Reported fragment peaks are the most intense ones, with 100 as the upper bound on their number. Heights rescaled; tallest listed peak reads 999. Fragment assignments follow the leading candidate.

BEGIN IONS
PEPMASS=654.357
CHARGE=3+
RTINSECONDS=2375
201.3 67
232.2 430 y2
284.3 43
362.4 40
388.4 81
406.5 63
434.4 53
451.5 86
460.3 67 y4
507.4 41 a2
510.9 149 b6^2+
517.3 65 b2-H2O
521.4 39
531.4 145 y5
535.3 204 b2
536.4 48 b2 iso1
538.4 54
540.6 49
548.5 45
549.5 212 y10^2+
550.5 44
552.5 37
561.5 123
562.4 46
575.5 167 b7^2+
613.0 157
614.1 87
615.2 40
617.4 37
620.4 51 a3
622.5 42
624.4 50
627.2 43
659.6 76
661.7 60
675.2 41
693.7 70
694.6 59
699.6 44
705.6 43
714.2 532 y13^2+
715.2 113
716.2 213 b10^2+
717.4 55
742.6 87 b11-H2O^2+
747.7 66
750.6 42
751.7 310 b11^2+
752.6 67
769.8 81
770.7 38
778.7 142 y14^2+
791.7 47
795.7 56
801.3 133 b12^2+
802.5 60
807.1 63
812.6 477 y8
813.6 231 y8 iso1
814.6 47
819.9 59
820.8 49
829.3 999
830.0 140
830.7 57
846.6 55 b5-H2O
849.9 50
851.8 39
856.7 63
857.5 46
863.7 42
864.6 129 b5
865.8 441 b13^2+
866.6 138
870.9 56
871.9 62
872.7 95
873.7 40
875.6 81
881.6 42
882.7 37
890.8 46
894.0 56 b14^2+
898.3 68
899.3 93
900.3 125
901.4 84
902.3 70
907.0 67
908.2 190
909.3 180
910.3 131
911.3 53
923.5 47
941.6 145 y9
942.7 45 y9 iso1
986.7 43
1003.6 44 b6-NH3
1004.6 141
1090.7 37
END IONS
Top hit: [iTRAQ8plex]-TELSEREPALAVEGR
Chance of being right: 0.99
Molecular formula: C76[13C]7H141N24[15N]O29 | Cleavages seen: 10 of 14 | From protein: Peptidylprolyl isomerase domain and WD repeat-containing protein 1 (Ppwd1, A6I5F6) | Stretches of unproven order: L3-E5, P8-L10

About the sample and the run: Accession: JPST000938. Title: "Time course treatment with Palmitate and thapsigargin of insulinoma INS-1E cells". Origin (species): Rattus rattus. Sample details: material: INS-1E insulinoma cells; strain: INS-1E. Enzyme used for proteolysis: trypsin. The spectra come from LTQ Orbitrap Velos, and fragmentation was by CID. Fragment tolerance: 0.5 m/z.